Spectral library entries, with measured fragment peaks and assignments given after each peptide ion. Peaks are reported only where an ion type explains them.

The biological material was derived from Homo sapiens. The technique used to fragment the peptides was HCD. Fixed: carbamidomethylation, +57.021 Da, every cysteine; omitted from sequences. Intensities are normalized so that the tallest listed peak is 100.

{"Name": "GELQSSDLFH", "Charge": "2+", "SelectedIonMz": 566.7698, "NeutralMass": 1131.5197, "peakList": [[110.072,27,"immonium H"],[120.081,16,"immonium F"],[156.077,100,"y1"],[159.077,35,"a2"],[187.072,62,"b2"],[242.151,34,"internal LQ"],[272.160,5,"a3"],[282.145,5,"b3-H2O"],[285.136,11,"y2-H2O"],[290.099,14,"internal SSD"],[300.157,19,"b3"],[303.146,50,"y2"],[316.151,5,"internal SDL"],[403.184,13,"internal SSDL"],[408.189,18,"y7-H2O 2+"],[416.231,19,"y3"],[531.256,14,"y4"],[618.290,24,"y5"],[687.311,9,"y6-H2O"],[705.323,91,"y6"],[815.372,15,"y7-H2O"],[816.356,53,"y7-NH3"],[833.382,13,"y7"],[946.464,11,"y8"]]}
Reliability: near certain

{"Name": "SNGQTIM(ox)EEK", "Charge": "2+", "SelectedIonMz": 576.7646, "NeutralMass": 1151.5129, "peakList": [[84.045,15,"immonium E-H2O"],[84.081,33,"immonium K-NH3"],[86.097,19,"immonium L/I"],[87.056,12,"immonium N"],[101.071,15,"immonium Q"],[102.055,15,"immonium E"],[129.102,48,"y1-H2O"],[130.086,14,"y1-NH3"],[147.113,52,"y1"],[174.087,16,"a2"],[185.056,28,"b2-NH3"],[186.087,20,"internal GQ"],[202.082,87,"b2"],[241.093,10,"b3-H2O"],[242.077,20,"b3-NH3"],[259.104,52,"b3"],[276.156,22,"y2"],[369.152,9,"b4-H2O"],[370.134,19,"b4-NH3"],[387.187,12,"y3-H2O"],[405.198,15,"y3"],[471.186,10,"b5-NH3"],[488.234,5,"y4-CH4SO"],[552.234,54,"y4"],[567.763,43,"precursor-H2O 2+"],[665.317,40,"y5"],[766.365,100,"y6"],[877.394,13,"y7-NH3"],[887.443,22,"y8-CH4SO"],[894.428,19,"y7"],[934.422,11,"y8-NH3"],[951.446,74,"y8"]]}
Reliability: near certain